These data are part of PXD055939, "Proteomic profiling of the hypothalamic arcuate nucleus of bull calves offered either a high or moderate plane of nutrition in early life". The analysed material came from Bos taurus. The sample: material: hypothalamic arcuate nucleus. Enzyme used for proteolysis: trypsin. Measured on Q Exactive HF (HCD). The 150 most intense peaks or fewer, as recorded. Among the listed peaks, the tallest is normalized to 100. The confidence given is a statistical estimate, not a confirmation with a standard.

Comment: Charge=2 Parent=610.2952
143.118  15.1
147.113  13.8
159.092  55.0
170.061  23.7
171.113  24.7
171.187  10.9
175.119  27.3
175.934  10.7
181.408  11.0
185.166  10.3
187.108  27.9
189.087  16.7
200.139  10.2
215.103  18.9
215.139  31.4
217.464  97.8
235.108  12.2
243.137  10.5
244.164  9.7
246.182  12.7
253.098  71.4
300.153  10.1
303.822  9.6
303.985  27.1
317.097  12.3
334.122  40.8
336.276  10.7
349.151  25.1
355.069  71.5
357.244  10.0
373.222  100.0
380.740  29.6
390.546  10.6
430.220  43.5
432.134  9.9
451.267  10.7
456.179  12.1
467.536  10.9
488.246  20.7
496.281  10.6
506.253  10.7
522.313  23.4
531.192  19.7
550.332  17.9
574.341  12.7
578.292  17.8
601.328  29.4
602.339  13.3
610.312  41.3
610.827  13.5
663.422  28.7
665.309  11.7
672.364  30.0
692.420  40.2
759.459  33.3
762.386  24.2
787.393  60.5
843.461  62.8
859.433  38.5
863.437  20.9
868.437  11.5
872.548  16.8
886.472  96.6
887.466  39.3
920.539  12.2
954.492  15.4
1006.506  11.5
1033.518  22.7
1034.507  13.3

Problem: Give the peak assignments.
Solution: 175.12: y1+, 373.22: y3+, 488.25: y4+, 601.33: y5+, 672.36: y6+, 787.39: y7+, 886.47: y8+, 1033.52: y9+, 334.12: b2+, 868.44: y8-H2O+, 578.29: precursor-CH4SO++, 300.15: internal DAI, 159.09: imm. W

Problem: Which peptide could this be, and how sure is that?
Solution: WM[+15.9949]VDAIDPTR (prob. 99%)

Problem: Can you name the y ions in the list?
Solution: y1, y3, y4, y5, y6, y7, y8 and y9.